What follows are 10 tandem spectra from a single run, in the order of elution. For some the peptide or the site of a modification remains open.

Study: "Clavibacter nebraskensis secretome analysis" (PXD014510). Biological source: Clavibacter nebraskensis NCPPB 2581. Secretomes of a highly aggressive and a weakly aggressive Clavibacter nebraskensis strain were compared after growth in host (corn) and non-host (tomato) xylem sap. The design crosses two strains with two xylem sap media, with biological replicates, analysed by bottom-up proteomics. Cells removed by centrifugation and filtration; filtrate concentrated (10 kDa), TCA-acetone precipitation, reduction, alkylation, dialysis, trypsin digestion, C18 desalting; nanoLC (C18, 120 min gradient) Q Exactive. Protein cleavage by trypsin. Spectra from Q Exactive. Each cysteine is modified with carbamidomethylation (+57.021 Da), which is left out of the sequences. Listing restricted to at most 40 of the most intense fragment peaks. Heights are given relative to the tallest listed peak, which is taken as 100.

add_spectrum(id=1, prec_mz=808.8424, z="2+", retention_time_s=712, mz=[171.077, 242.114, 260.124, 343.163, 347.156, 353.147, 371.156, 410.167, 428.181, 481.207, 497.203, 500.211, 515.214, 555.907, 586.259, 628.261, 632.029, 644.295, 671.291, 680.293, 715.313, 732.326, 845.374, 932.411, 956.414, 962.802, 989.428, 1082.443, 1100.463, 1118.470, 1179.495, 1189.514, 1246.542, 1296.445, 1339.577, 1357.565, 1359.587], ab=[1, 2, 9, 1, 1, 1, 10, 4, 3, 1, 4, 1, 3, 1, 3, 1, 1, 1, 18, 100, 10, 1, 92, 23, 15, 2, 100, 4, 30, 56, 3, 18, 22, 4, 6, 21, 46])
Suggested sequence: no reliable match

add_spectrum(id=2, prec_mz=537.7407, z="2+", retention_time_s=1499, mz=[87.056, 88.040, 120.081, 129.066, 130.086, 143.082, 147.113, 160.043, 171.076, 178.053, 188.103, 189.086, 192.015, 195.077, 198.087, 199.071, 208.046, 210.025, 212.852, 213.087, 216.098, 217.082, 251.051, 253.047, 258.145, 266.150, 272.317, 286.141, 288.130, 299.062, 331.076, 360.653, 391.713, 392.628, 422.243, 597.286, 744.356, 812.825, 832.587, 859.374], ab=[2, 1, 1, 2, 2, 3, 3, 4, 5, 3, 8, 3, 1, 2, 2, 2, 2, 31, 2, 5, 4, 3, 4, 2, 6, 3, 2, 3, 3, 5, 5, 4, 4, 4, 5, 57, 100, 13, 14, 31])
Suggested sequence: NTDFGTYEK, confident, 99%
Mods: none
Calculated mass: 1073.4666 Da
Annotated peaks:
147.113 → y1
597.286 → y5
744.356 → y6
859.374 → y7
216.098 → b2
130.086 → y1-NH3
258.145 → y2-H2O
198.087 → b2-H2O
199.071 → b2-NH3
87.056 → a1
188.103 → a2
189.086 → internal TD-CO
217.082 → internal TD
88.040 → D immonium
120.081 → F immonium

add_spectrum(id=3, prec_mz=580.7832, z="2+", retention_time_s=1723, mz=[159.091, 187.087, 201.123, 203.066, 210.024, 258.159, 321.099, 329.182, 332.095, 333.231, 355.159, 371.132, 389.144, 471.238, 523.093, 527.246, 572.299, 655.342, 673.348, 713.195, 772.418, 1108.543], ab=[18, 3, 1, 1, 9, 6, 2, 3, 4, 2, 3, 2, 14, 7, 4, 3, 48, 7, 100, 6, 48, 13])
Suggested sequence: SDWVTPEQAK, probable, 90%
Mods: none
Calculated mass: 1159.5510 Da
Annotated peaks:
572.299 → y5
673.348 → y6
772.418 → y7
203.066 → b2
389.144 → b3
201.123 → y2-NH3
329.182 → y3-NH3
655.342 → y6-H2O
471.238 → y8-NH3^2
371.132 → b3-H2O
355.159 → internal PEQ
159.091 → W immonium

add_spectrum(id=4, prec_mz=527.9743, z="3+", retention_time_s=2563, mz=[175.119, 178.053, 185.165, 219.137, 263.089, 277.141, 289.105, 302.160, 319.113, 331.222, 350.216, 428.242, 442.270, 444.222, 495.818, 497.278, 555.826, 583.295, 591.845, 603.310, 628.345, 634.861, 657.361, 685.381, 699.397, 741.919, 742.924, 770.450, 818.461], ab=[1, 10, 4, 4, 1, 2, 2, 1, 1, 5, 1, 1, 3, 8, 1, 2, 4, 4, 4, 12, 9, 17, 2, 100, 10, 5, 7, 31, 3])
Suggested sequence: VITSAAALAALGPDRR, probable, 90%
Mods: none
Calculated mass: 1580.8998 Da
Annotated peaks:
175.119 → y1
331.222 → y2
428.242 → y8^2
555.826 → y11^2
634.861 → y13^2
685.381 → y14^2
741.919 → y15^2
583.295 → y5-NH3
185.165 → a2

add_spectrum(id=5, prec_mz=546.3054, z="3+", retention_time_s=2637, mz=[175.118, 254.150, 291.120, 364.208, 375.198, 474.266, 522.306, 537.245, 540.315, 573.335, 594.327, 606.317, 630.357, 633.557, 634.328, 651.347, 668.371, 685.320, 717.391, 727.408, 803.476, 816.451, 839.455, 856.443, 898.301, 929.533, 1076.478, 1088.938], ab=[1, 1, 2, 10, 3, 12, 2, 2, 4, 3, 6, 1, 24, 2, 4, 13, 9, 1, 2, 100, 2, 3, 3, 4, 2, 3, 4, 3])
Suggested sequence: QIALNAGLEPGVVAER, confident, 99%
Mods: none
Calculated mass: 1635.8944 Da
Annotated peaks:
175.118 → y1
375.198 → y3
474.266 → y4
573.335 → y5
630.357 → y6
727.408 → y7
364.208 → y7^2
856.443 → y8
606.317 → y12^2
540.315 → b5
668.371 → b7
522.306 → b5-H2O
594.327 → b6-NH3
651.347 → b7-NH3
254.150 → internal PGV

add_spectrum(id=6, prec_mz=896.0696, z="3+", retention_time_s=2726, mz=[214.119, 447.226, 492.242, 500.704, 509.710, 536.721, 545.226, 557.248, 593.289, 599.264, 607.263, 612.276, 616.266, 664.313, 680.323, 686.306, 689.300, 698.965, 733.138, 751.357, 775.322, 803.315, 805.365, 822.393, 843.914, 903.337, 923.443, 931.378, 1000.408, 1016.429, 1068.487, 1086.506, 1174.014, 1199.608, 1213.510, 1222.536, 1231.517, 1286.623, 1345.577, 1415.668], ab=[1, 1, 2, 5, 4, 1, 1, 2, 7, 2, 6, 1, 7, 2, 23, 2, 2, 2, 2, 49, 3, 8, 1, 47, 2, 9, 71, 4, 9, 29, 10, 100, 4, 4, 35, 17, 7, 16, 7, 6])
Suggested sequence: no confident match

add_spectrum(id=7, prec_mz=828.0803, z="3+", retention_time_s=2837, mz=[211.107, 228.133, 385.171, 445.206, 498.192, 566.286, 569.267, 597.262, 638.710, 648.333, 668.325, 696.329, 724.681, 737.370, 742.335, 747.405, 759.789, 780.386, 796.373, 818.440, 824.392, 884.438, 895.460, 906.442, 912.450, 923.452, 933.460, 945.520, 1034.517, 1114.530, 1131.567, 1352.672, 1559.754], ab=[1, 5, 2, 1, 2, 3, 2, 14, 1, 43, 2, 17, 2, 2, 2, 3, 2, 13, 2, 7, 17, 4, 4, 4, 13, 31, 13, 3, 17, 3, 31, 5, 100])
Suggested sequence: VQVSTDGHVPPSFPTDAVPFAEGK, probable, 90%
Mods: none
Calculated mass: 2481.2176 Da
Annotated peaks:
648.333 → y6
747.405 → y7
818.440 → y8
933.460 → y9
1034.517 → y10
1131.567 → y11
566.286 → y11^2
1559.754 → y15
780.386 → y15^2
228.133 → b2
824.392 → b8
923.452 → b9
1114.530 → y11-NH3
211.107 → b2-NH3
906.442 → b9-NH3
895.460 → a9
385.171 → internal PTDA
445.206 → internal PFAE

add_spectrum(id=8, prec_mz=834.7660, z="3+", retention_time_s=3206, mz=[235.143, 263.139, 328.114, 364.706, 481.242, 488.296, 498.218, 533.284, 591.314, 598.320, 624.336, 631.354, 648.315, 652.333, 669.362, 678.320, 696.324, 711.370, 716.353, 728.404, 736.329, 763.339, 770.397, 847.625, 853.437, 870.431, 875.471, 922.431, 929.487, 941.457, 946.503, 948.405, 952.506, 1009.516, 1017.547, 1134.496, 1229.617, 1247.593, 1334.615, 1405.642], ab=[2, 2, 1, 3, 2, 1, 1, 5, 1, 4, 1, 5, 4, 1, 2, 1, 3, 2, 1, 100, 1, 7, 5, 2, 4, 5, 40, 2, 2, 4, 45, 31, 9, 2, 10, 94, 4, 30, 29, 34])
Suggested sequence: ALGQEVATTVGLDETAAFPGSIQAR, probable, 90%
Mods: none
Calculated mass: 2501.2762 Da
Annotated peaks:
631.354 → y6
728.404 → y7
364.706 → y7^2
875.471 → y8
946.503 → y9
1017.547 → y10
598.320 → b6
669.362 → b7
770.397 → b8
711.370 → y7-NH3
929.487 → y9-NH3
1229.617 → y12-H2O
481.242 → b5-H2O
652.333 → b7-NH3
853.437 → b9-H2O
952.506 → b10-H2O
1009.516 → b11-H2O
Probable second peptide in the scan: VYASLWNADDWATR, 2+, precursor 834.39. Ions: b2 263.139, y4 533.284, y6 763.339, y9 1134.496, y11 1334.615, y12 1405.642

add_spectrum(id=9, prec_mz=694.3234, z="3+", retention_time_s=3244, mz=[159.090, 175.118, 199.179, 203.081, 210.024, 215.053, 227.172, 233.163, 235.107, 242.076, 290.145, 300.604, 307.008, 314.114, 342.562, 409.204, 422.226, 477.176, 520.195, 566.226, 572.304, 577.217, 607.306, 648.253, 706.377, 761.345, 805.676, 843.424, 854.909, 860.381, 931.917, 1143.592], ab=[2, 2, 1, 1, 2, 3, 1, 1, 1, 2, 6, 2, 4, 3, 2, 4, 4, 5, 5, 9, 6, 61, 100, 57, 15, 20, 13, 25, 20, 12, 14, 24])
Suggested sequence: unknown

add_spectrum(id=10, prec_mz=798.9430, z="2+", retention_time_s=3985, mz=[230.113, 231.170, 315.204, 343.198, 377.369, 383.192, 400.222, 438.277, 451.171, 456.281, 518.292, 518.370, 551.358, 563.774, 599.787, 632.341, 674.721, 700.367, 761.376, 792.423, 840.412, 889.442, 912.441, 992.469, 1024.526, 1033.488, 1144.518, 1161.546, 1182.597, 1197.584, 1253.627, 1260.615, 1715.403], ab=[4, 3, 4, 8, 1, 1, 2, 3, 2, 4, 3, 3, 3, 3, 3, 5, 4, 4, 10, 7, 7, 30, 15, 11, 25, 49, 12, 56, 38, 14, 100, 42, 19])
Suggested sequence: SAAILGPVADSAEALLV, likely, 80%; other, unlikely, 20%
Annotated peaks:
231.170 → y2
230.113 → b3
343.198 → b4
456.281 → b5
1182.597 → b13
1253.627 → b14
315.204 → a4
383.192 → internal PVAD